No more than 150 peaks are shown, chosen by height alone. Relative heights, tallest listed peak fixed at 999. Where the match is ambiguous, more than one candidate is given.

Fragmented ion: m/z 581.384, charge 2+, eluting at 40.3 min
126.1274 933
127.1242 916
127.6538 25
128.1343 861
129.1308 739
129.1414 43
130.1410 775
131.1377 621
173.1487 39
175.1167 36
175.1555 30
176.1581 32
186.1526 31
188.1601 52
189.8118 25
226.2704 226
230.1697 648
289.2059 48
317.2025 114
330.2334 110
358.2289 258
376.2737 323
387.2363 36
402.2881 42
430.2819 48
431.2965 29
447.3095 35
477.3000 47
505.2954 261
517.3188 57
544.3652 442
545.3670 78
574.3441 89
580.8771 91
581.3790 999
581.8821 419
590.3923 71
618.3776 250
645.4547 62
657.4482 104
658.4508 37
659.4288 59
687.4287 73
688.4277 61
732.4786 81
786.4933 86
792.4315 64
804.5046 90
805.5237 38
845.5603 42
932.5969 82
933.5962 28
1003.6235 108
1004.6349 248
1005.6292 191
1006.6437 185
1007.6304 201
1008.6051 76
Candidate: (+229.16)-SISGLVK(+229.16) (confidence 98%)
Molecular formula: C47[13C]8H98N10[15N]2O14 | Matched intensity: 59% | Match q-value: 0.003 | From protein: Katanin p80 WD40 repeat-containing subunit B1 (KATNB1, Q9BVA0) | Location: 625-631 | Measured neutral mass: 1160.753 Da | Residues the ladder does not order: none
Fragment matches: 376.2737 y1, 645.4547 y4, 732.4786 y5, 845.5603 y6, 317.2025 b1, 430.2819 b2, 517.3188 b3, 574.3441 b4, 687.4287 b5, 786.4933 b6, 358.2289 y5-NH3++, 289.2059 a1, 402.2881 a2, 659.4288 a5, 230.1697 whole tag, 126.1274 tag reporter, 127.1242 tag reporter, 128.1343 tag reporter, 129.1308 tag reporter, 129.1414 tag reporter, 130.1410 tag reporter, 131.1377 tag reporter, 688.4277 b5 iso1

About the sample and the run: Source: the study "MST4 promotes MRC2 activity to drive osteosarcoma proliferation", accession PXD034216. Organism(s): Homo sapiens. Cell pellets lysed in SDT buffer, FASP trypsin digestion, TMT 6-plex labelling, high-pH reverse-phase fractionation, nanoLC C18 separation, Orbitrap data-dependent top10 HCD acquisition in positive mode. Sample details: strain: SaOS-2; material: osteosarcoma cells; tmt mix: MST4 overexpression and empty vector control, three replicates each. The proteins had been digested by trypsin. Fragmentation was carried out by HCD, with Orbitrap Fusion as the instrument.